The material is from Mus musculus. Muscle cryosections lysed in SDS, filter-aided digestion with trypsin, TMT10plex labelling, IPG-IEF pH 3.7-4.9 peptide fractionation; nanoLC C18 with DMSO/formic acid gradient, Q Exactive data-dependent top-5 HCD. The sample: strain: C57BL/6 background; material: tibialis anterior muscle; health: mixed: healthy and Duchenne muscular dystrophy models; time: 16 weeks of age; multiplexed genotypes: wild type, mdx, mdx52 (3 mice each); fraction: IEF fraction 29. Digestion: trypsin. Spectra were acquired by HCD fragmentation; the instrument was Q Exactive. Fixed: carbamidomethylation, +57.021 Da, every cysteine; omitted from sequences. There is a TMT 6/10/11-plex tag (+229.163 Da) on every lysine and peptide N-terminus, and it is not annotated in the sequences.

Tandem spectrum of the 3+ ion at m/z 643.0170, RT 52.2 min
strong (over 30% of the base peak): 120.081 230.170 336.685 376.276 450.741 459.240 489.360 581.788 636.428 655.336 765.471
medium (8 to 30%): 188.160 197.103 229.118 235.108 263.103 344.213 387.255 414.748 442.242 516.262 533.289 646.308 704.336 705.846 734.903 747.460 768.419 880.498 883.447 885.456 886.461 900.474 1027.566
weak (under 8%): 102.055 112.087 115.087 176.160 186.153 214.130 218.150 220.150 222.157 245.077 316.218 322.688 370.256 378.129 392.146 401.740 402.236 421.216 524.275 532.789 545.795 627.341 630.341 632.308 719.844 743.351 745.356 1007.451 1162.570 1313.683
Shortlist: {"NDGRIDFDEFLK": "confident, 99%"}
Modifications: only the fixed ones; Share of listed intensity explained: 80%; Bond coverage: 10 of 11; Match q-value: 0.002; Neutral mass: 1926.029 Da; Specificity: one end was not made by the enzyme; Order taken from the database: I5-D6
Explained peaks: 450.741 (b6 2+), 230.170 (intact tag), 459.240 (b2), 376.276 (y1), 581.788 (b8 2+), 120.081 (imm(F)), 489.360 (y2), 655.336 (b4-NH3), 336.685 (b4 2+), 765.471 (y4), 636.428 (y3), 442.242 (internal DGRI), 883.447 (b6-NH3), 344.213 (b1), 734.903 (y10 2+), 646.308 (b9 2+), 1027.566 (y6), 235.108 (internal DF-CO), 263.103 (internal DF), 516.262 (b3), 880.498 (y5), 229.118 (internal ID), 747.460 (y4-H2O), 768.419 (b5-NH3), 900.474 (b6), 719.844 (b10 2+), 214.130 (internal GR), 1162.570 (b8), 245.077 (internal DE), 112.087 (imm(R-NH3)), 524.275 (b7 2+), 316.218 (a1), 392.146 (internal FDE), 102.055 (imm(E)), 378.129 (internal DFD)